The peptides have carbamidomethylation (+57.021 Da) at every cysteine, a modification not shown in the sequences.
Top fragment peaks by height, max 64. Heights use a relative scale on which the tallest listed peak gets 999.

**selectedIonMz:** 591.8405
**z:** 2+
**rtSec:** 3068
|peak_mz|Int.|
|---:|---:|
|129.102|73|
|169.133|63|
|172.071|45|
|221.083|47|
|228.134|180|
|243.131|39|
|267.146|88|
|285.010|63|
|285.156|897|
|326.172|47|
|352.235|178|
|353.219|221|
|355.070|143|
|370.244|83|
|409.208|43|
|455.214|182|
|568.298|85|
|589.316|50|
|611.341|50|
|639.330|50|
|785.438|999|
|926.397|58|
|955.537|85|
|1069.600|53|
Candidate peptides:
1. INGIPVEELAK - very high
Mods: none
Precursor error: +0.7 ppm
Intensity explained: 75%
Bond coverage: 5 of 10
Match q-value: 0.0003
From protein: Neural cell adhesion molecule L1 (L1CAM, A0A8P0TCY1)
Taxon: Canis lupus
Measured neutral mass: 1181.666 Da
Residues whose order the peaks leave open: P5-V6, E7-K11
Annotated peaks:
589.316  y5
785.438  y7
955.537  y9
1069.600  y10
228.134  b2
285.156  b3
129.102  y1-H2O
267.146  b3-H2O
172.071  internal NG
243.131  internal EL
326.172  internal PVE
455.214  internal PVEE
568.298  internal PVEEL
639.330  internal PVEELA

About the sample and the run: This sample is of Canis lupus familiaris origin. Protease: trypsin. Instrument for these spectra: Q Exactive.